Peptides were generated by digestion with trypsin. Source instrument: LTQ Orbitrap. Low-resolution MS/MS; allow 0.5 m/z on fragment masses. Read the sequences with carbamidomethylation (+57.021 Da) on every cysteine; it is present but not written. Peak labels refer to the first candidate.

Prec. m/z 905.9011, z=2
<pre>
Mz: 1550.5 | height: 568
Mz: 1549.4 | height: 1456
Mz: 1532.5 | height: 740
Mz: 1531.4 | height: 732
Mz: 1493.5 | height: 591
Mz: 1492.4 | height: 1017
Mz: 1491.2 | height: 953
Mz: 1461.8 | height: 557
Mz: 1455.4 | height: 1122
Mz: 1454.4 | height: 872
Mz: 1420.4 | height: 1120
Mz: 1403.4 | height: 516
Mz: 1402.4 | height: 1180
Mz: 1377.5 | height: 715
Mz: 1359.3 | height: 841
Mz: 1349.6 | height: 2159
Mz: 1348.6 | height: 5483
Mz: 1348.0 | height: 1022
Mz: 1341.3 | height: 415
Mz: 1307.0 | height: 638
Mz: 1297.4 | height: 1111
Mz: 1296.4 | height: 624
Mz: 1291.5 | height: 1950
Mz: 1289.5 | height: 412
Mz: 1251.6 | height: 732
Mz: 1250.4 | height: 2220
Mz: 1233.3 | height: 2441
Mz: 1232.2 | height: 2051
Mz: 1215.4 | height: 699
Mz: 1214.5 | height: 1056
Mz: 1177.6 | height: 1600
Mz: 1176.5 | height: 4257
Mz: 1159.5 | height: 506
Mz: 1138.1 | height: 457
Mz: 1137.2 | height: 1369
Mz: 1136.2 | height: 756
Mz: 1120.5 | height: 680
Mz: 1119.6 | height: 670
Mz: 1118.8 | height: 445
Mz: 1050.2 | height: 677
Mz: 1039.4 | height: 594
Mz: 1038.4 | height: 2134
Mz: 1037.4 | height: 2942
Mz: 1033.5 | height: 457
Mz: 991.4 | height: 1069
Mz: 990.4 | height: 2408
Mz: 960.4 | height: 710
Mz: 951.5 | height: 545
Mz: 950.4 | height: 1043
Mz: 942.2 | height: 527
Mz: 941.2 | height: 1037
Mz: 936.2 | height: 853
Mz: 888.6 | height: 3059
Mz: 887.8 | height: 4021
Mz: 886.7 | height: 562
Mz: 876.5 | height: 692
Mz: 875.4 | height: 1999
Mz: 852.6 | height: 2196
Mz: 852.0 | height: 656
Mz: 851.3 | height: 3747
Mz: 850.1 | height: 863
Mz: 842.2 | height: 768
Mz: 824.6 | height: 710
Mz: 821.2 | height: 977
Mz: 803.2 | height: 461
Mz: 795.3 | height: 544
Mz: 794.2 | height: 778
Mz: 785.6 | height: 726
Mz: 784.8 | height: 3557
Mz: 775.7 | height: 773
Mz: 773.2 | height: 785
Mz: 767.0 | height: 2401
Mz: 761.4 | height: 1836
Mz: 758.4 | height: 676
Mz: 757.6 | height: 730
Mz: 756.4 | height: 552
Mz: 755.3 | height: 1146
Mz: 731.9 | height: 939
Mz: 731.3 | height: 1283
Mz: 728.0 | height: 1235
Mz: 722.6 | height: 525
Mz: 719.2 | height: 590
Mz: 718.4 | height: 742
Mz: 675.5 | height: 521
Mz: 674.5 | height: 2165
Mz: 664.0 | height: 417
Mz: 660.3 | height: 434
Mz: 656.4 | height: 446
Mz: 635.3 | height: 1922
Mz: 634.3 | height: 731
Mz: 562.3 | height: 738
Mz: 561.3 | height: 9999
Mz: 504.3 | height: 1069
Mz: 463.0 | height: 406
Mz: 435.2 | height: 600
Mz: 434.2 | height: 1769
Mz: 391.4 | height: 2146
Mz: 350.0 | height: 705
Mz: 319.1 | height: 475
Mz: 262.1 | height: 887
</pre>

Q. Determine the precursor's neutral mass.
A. Result 1809.788 Da; calc: (m/z − 1.00728) × 2.

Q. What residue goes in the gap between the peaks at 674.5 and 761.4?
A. The step is 86.9; serine (S) has residue mass 87.0 and matches it.

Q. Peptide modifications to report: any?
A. No modification to report.

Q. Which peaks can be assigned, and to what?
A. 262.1: y2 +SR, 391.4: y3 +E, 504.3: y4 +L, 561.3: y5 +G, 674.5: y6 +I, 761.4: y7 +S, 875.4: y8 +N, 990.4: y9 +D, 1176.5: y11 +GE, 1291.5: y12 +D, 1348.6: y13 +G, 1461.8: y14 +L, 731.3: y14++, 767.0: y15++ +A, 824.6: y16++ +D, 350.0: b3 +YDA, 463.0: b4 +L, 635.3: b6 +GD, 821.2: b8 +GE, 936.2: b9 +D, 1050.2: b10 +N, 1137.2: b11 +S, 1250.4: b12 +I, 1420.4: b14 +GL, 1549.4: b15 +E, 656.4: y6-H2O, 1159.5: y11-NH3, 803.2: b8-H2O, 1033.5: b10-NH3, 1120.5: b11-NH3, 1233.3: b12-NH3, 1289.5: b13-H2O, 562.3: y5 13C, 675.5: y6 13C, 876.5: y8 13C, 991.4: y9 13C, 1138.1: b11 13C, 1177.6: y11 13C, 1251.6: b12 13C, 1349.6: y13 13C, 1550.5: b15 13C

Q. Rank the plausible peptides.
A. YDALGDGEDNSIGLESR [0.99]

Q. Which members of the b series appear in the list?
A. b3, b4, b6, b8, b9, b10, b11, b12, b14 and b15.

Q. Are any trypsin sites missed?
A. No missed cleavages.

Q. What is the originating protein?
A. Nucleolar protein 58 (LOC_Os03g22730, Q10LH5), residues 371 to 387; number of other genes with the same peptide: 3.